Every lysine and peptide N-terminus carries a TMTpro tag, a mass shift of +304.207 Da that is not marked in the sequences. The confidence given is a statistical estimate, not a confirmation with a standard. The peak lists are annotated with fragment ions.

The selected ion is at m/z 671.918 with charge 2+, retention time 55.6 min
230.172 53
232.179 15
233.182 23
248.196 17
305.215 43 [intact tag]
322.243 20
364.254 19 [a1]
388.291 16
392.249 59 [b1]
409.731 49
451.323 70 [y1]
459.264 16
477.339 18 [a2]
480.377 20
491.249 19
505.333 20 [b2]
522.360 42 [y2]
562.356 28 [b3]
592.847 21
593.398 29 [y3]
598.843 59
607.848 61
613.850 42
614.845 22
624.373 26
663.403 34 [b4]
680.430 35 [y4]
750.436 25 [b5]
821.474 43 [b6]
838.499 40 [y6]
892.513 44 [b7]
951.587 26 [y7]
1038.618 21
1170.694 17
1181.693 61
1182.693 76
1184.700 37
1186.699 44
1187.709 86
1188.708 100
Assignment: SLGTSAAK, secure, 99%
Share of listed intensity explained: 38%
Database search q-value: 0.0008
Protein match: Class E basic helix-loop-helix protein 22 (Bhlhe22, Q8C6A8)
Protein positions: 22-29
Stretches of unproven order: none

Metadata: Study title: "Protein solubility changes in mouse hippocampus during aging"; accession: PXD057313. The biological material was derived from Mus musculus. Conditions of this sample: run type: fraction series; material: hippocampus; fraction: 6. Digest: trypsin. Measured on Orbitrap Exploris 480 (HCD).